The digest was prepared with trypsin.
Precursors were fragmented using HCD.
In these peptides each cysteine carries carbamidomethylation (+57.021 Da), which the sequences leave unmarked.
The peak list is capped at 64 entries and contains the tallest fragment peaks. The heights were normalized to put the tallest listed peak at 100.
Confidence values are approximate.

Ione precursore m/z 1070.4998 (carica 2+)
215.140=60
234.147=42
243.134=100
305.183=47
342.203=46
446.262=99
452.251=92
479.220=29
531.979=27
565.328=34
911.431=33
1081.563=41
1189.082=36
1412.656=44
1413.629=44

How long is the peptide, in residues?
The peptide is 18 residues long.

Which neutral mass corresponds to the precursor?
2138.985 Da, obtained as 2 × (m/z − 1.00728).

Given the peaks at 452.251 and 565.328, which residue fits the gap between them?
The spacing comes out at 113.077. That corresponds to leucine or isoleucine (L/I), residue mass 113.084.

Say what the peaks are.
243.13 → b2
452.25 → y4
215.14 → a2
305.18 → y3
342.20 → b3
1412.66 → y12
234.15 → y2
1081.56 → y9
565.33 → y5
911.43 → y7

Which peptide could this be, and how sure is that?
{"IEVEEQGNCGLCWIFASK": "99%"}